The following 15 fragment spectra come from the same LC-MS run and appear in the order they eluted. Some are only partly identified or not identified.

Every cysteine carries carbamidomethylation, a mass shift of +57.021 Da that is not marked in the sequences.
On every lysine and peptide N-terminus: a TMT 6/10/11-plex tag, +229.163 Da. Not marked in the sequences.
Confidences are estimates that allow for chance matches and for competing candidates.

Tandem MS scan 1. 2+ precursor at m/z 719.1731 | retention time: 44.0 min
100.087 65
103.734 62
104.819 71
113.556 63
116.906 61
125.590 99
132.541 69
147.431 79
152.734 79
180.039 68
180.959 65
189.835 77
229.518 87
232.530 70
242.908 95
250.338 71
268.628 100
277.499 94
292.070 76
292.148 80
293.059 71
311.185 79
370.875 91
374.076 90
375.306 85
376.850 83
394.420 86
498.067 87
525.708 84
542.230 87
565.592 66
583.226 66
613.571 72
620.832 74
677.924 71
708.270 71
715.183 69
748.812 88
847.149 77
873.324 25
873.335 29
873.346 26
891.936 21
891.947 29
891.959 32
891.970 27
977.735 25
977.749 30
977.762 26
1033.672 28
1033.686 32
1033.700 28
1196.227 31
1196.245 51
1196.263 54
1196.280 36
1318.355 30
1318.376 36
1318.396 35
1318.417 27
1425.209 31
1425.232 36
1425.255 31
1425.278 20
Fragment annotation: nothing assigned
Match: unidentified

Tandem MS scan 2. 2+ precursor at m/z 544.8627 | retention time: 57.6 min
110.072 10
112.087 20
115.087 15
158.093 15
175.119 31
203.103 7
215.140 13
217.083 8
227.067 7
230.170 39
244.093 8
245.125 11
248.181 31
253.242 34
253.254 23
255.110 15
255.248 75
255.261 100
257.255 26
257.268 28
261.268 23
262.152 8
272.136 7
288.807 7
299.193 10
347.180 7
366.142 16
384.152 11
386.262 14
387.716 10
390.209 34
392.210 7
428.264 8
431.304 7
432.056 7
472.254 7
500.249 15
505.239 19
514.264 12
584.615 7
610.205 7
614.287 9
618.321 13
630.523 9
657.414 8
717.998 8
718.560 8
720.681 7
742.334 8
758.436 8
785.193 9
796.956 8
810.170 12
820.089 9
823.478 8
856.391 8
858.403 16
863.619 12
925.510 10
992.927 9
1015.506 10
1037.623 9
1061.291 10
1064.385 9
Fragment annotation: nothing assigned
Match: unknown

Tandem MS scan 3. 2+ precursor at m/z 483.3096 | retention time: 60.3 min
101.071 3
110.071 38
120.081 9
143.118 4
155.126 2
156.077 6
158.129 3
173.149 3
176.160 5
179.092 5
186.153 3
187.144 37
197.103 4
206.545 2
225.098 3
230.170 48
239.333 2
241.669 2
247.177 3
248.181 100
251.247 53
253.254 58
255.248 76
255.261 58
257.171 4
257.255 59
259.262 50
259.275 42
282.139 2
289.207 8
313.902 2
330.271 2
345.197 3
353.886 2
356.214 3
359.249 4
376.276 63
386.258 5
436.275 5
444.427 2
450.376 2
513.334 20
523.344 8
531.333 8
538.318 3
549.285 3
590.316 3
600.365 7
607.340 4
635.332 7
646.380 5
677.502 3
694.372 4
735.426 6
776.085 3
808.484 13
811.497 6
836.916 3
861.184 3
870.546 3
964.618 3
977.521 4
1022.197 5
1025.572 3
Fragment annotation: nothing assigned
Match: none found

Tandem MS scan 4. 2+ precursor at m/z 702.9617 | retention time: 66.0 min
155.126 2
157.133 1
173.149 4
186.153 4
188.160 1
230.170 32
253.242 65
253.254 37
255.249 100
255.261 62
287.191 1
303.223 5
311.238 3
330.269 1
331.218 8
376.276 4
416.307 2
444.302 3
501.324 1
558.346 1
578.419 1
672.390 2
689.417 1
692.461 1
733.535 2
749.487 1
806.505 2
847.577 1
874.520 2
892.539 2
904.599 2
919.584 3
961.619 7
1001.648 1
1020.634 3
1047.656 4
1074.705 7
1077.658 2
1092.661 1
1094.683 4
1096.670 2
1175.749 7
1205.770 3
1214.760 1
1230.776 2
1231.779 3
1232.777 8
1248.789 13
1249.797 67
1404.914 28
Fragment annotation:
* 376.276 = y1
* 733.535 = y2
* 847.577 = y3
* 904.599 = y4
* 961.619 = y5
* 1074.705 = y6
* 331.218 = b1
* 444.302 = b2
* 501.324 = b3
* 558.346 = b4
* 672.390 = b5
* 303.223 = a1
* 416.307 = a2
* 1404.914 = precursor
* 230.170 = whole tag
Match: TLGGNKK, fairly high
Formula: C54[13C]12H116N13[15N]3O16 | Residues whose order the peaks leave open: none

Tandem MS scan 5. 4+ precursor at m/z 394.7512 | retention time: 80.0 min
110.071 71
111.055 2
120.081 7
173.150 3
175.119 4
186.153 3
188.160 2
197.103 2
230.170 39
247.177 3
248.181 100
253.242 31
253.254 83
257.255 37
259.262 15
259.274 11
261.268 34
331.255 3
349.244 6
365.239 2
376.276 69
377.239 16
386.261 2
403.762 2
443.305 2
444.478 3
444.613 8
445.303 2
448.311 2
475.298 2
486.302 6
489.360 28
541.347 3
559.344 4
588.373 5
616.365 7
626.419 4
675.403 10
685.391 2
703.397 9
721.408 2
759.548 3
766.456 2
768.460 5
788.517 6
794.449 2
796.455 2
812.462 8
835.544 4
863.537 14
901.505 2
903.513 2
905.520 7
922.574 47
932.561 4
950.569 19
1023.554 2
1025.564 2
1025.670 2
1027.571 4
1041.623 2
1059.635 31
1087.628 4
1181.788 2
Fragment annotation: nothing assigned
Match: unassigned

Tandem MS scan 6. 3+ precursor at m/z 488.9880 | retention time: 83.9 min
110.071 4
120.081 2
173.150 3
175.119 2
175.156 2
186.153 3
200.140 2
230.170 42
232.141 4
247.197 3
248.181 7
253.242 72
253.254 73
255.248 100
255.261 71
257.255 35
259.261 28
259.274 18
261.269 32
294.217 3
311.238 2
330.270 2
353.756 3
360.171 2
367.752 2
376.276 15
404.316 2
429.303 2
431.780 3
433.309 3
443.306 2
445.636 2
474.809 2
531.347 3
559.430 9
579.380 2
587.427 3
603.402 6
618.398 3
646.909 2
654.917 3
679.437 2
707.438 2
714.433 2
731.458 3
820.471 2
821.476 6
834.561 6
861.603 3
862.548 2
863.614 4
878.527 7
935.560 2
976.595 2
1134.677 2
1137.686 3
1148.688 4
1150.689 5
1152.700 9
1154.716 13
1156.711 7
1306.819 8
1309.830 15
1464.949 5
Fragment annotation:
* 376.276 = y1
* 603.402 = y4
* 731.458 = y5
* 878.527 = y6
* 587.427 = b1
* 294.217 = b1²⁺
* 367.752 = b2²⁺
* 862.548 = b3
* 431.780 = b3²⁺
* 976.595 = b5
* 714.433 = y5-NH3
* 559.430 = a1
* 834.561 = a3
* 1464.949 = precursor
* 120.081 = imm(F)
* 230.170 = whole tag
Match: KFQGGLK, low

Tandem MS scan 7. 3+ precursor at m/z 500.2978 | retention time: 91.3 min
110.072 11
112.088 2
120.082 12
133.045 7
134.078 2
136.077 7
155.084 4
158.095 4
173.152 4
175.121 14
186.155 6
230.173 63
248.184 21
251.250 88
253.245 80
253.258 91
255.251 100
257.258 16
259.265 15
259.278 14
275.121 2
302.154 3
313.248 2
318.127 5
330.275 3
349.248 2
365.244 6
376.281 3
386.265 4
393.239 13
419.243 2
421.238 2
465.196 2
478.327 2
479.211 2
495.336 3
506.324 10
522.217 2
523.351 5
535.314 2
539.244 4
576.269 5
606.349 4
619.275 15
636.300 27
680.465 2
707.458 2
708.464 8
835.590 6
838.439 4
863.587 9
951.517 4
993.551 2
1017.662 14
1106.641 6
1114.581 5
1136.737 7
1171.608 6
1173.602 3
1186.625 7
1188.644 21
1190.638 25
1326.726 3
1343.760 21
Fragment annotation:
* 175.121 = y1
* 539.244 = y4
* 636.300 = y5
* 1106.641 = y7
* 393.239 = b1
* 506.324 = b2
* 863.587 = b3
* 1017.662 = b5
* 158.095 = y1-NH3
* 318.127 = y2-NH3
* 465.196 = y3-NH3
* 522.217 = y4-NH3
* 619.275 = y5-NH3
* 365.244 = a1
* 478.327 = a2
* 835.590 = a3
* 112.088 = imm(R-NH3)
* 120.082 = imm(F)
* 133.045 = imm(C(cam))
* 136.077 = imm(Y)
* 230.173 = whole tag
Match: YLKPGFCR, fairly high
Formula: C64[13C]8H113N15[15N]2O15S | Residues whose order the peaks leave open: F6-C7

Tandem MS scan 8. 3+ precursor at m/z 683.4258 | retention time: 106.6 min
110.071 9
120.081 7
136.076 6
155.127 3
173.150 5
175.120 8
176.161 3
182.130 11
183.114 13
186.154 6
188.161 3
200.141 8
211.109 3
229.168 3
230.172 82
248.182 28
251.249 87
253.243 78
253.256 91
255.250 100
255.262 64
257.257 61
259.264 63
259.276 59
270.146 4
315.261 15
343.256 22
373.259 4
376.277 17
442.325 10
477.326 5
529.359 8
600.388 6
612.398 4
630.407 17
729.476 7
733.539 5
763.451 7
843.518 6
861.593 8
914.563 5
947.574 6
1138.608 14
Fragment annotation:
* 376.277 = y1
* 733.539 = y2
* 861.593 = y3
* 343.256 = b1
* 442.325 = b2
* 529.359 = b3
* 630.407 = b4
* 729.476 = b5
* 843.518 = b6
* 914.563 = b7
* 612.398 = b4-H2O
* 315.261 = a1
* 230.172 = whole tag
Match: LVSTVNACIQKK, fairly high
Formula: C82[13C]12H165N20[15N]3O24S | Residues whose order the peaks leave open: C8-I9

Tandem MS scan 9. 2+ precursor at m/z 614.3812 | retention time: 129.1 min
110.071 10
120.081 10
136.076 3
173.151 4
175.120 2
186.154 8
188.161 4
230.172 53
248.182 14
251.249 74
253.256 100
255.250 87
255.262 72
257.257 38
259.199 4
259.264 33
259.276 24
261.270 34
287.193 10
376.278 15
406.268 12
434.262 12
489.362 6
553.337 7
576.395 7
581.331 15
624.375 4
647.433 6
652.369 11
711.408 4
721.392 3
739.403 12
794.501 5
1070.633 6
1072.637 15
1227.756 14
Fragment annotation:
* 376.278 = y1
* 489.362 = y2
* 576.395 = y3
* 647.433 = y4
* 794.501 = y5
* 287.193 = b1
* 434.262 = b2
* 581.331 = b3
* 652.369 = b4
* 739.403 = b5
* 721.392 = b5-H2O
* 259.199 = a1
* 406.268 = a2
* 553.337 = a3
* 624.375 = a4
* 711.408 = a5
* 1227.756 = precursor
* 120.081 = imm(F)
* 230.172 = whole tag
Match: GFFASIK, fairly high
Formula: C54[13C]8H96N10[15N]2O13 | Residues whose order the peaks leave open: none

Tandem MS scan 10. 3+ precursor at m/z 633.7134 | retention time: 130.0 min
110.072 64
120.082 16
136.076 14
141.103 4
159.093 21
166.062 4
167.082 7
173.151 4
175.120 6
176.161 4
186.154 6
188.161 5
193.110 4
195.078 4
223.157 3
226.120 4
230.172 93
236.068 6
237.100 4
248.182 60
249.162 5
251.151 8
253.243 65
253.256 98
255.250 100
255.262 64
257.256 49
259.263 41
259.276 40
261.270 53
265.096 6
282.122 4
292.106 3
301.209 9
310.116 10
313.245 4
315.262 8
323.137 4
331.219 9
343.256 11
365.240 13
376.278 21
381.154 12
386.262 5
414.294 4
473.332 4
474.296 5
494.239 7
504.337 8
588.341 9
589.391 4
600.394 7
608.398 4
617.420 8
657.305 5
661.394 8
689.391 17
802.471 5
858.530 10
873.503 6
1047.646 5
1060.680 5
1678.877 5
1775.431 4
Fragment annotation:
* 376.278 = y1
* 504.337 = y2
* 617.420 = y3
* 343.256 = b1
* 474.296 = b2
* 588.341 = b3
* 689.391 = b4
* 802.471 = b5
* 873.503 = b6
* 600.394 = y3-NH3
* 315.262 = a1
* 661.394 = a4
* 230.172 = whole tag
Match: LMNTLAPSPQLQK, fairly high
Formula: C79[13C]8H149N19[15N]2O23S | Residues whose order the peaks leave open: P7-Q10

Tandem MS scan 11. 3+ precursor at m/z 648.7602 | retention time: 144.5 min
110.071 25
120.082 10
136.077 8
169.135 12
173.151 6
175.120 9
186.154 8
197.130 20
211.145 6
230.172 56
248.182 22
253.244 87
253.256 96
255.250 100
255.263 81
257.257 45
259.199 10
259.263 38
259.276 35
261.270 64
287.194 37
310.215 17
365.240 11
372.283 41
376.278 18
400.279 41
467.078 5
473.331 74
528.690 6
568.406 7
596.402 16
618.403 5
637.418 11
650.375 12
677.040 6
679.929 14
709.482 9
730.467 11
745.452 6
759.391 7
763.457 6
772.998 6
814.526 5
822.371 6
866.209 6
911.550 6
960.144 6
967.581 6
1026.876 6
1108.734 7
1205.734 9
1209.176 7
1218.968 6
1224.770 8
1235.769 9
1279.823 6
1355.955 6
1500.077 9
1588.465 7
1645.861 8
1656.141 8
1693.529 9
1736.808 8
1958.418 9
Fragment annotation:
* 376.278 = y1
* 473.331 = y2
* 772.998 = y9²⁺
* 287.194 = b1
* 400.279 = b2
* 679.929 = b8²⁺
* 568.406 = y3-H2O
* 259.199 = a1
* 372.283 = a2
* 120.082 = imm(F)
* 230.172 = whole tag
Match: GIFNKRPSLPK, low

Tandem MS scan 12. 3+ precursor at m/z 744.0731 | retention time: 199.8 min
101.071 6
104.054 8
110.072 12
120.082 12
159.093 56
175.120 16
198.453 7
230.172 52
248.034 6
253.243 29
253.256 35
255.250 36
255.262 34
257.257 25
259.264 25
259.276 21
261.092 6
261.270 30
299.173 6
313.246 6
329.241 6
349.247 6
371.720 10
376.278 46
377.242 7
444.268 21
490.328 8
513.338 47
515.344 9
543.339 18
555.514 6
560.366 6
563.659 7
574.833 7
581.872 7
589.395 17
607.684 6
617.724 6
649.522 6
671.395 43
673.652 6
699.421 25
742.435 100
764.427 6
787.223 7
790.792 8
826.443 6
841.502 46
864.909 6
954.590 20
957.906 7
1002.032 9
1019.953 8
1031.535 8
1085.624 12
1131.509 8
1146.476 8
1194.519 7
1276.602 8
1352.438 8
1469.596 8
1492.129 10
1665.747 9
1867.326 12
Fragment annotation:
* 376.278 = y1
* 513.338 = y2
* 699.421 = y3
* 329.241 = b1
* 444.268 = b2
* 543.339 = b3
* 671.395 = b4
* 742.435 = b5
* 841.502 = b6
* 954.590 = b7
* 1085.624 = b8
* 515.344 = a3
* 261.092 = internal ME
* 299.173 = internal VQA
* 101.071 = imm(Q)
* 104.054 = imm(M)
* 110.072 = imm(H)
* 159.093 = imm(W)
* 230.172 = whole tag
Match: VDVQAVLMEWMWHK, high
Formula: C98[13C]8H162N22[15N]2O24S2 | Residues whose order the peaks leave open: E9-M11

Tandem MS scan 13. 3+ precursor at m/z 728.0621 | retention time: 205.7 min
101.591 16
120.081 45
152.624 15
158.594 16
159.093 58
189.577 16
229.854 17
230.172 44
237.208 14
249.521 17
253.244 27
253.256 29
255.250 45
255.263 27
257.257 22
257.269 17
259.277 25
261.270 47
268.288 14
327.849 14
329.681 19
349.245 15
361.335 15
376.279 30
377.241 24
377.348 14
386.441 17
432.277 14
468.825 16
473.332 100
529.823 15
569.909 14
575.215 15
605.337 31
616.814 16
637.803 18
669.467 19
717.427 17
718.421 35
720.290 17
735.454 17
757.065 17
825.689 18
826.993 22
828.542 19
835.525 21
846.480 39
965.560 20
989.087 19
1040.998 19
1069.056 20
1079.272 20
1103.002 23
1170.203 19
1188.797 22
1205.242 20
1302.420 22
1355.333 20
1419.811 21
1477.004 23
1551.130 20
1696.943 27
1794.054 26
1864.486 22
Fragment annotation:
* 376.279 = y1
* 473.332 = y2
* 377.241 = b1
* 605.337 = b3
* 718.421 = b4
* 846.480 = b5
* 349.245 = a1
* 120.081 = imm(F)
* 159.093 = imm(W)
* 230.172 = whole tag
Match: FPMLQFVWMNADPK, medium

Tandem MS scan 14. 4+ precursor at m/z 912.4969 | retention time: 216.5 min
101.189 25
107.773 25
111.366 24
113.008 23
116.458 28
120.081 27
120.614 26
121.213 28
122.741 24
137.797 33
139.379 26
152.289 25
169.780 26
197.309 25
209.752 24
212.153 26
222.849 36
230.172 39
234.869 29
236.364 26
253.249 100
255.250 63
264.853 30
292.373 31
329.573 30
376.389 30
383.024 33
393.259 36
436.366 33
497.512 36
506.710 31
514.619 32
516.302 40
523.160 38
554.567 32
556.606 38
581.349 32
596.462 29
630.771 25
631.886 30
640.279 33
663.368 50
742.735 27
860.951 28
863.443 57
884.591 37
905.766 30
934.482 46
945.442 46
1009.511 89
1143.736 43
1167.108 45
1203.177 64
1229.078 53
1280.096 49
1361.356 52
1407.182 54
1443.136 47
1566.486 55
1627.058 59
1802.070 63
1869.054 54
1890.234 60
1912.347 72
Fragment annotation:
* 1009.511 = y9
* 516.302 = b3
* 663.368 = b4
* 863.443 = b6
* 934.482 = b7
* 120.081 = imm(F)
* 230.172 = whole tag
Match: GQTFAEAVTQPGITFVAAKFDGILGMAYER, low

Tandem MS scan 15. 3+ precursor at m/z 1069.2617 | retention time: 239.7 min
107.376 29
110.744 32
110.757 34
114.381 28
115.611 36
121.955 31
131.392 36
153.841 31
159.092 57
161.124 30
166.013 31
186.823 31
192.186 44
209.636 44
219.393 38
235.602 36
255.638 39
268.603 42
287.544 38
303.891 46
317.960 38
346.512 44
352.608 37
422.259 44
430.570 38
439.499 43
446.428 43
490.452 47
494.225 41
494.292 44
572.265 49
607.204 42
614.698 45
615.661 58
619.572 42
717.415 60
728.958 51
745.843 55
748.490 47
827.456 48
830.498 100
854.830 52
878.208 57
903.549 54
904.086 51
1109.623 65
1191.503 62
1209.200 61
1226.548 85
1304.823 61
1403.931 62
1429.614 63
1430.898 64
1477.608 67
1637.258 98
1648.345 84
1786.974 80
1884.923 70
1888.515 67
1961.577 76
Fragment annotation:
* 903.549 = y7
* 717.415 = b5
* 830.498 = b6
* 422.259 = a2
* 159.092 = imm(W)
Match: GYPIGLITSAWGGTAIELWSSANALAK, low

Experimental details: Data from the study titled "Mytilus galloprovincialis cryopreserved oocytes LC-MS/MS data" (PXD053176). Sample: Mytilus galloprovincialis. Experimental condition: material: oocytes; multiplexed conditions: seawater control, DMSO 1.5 M, ethylene glycol 1.5 M, each cryoprotectant with flash freezing or monitored slow freezing; fraction: 8. Proteolysis was carried out with trypsin. Instrument: LTQ Orbitrap Elite.